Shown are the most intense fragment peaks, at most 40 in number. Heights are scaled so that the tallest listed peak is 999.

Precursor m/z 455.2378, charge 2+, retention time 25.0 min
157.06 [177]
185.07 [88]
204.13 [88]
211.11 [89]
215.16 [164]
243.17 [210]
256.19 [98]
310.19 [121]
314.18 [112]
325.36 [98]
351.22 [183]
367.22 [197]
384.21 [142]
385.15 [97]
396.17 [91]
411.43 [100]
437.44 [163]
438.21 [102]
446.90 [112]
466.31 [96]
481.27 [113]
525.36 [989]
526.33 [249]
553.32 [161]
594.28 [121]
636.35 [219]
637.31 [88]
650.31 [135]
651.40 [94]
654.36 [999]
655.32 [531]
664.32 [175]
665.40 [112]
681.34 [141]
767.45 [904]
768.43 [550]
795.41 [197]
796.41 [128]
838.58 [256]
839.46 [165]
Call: AALEASGYK (0.99)
Mods: none; Formula: C40H64N10O14; Monoisotopic mass: 908.4603 Da; Error: +0.8 ppm; Explained intensity: 61%; Neutral mass: 908.461 Da; Order not shown by the fragments: A5-S6, Y8-K9
Identified fragments: 256.19: b3, 310.19: y2, 367.22: y3, 384.21: y7 2+, 525.36: y5, 526.33: y5 isotope, 636.35: y6-H2O, 654.36: y6, 655.32: y6 isotope, 767.45: y7, 768.43: y7 isotope, 838.58: y8, 839.46: y8 isotope

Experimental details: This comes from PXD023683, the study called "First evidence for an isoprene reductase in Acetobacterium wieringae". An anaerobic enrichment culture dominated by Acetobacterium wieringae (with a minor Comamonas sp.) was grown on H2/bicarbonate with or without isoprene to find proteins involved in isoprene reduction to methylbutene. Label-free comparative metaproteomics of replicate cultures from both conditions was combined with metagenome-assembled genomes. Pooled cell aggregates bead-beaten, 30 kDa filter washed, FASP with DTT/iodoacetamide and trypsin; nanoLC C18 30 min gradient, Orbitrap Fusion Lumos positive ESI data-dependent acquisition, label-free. Recorded for this sample: organism: enrichment culture (Acetobacterium wieringae and Comamonas sp.); material: cells; medium: H2/bicarbonate minimal medium; treatment: isoprene; time: 10 days. Proteolysis was carried out with trypsin. Instrument: Orbitrap Fusion Lumos (fragmentation by HCD). Expect fragment mass errors of up to 0.5 m/z.